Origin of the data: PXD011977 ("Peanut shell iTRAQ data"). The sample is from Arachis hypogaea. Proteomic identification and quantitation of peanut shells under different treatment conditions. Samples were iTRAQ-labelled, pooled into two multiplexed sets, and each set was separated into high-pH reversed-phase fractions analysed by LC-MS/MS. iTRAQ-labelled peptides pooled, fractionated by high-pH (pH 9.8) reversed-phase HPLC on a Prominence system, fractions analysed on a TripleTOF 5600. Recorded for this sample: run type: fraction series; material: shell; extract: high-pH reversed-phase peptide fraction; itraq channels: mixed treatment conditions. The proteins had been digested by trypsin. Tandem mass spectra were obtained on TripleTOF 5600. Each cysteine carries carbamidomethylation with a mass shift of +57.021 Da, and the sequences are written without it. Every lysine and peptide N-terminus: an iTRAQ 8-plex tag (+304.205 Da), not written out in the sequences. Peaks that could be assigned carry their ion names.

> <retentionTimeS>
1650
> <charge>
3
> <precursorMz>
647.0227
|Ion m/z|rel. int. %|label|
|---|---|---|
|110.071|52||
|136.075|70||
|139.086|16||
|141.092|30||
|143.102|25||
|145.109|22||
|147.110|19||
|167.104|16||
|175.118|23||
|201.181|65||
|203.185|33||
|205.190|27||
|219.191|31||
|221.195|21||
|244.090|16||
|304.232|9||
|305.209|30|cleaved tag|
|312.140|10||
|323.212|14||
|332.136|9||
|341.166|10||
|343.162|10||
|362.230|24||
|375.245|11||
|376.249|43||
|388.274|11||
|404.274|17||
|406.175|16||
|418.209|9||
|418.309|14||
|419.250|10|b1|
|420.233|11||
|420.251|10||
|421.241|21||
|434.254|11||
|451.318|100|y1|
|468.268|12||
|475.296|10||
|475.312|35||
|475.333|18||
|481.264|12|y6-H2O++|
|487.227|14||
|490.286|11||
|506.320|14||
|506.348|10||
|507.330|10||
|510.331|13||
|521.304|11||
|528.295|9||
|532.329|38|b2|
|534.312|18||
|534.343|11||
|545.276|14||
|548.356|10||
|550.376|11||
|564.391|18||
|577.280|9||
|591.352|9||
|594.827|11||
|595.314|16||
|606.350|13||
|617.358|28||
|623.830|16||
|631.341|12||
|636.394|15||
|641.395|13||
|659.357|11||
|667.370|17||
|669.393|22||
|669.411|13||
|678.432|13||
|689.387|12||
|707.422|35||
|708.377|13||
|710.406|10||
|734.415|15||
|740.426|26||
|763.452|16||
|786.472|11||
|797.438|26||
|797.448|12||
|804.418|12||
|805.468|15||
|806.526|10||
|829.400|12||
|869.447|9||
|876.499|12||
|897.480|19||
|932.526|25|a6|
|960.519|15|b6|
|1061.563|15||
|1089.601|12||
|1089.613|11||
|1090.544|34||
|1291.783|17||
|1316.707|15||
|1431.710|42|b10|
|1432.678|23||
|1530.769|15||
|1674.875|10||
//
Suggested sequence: NLLEEGDLENGK (confidence 25%)
Measured neutral mass: 1938.046 Da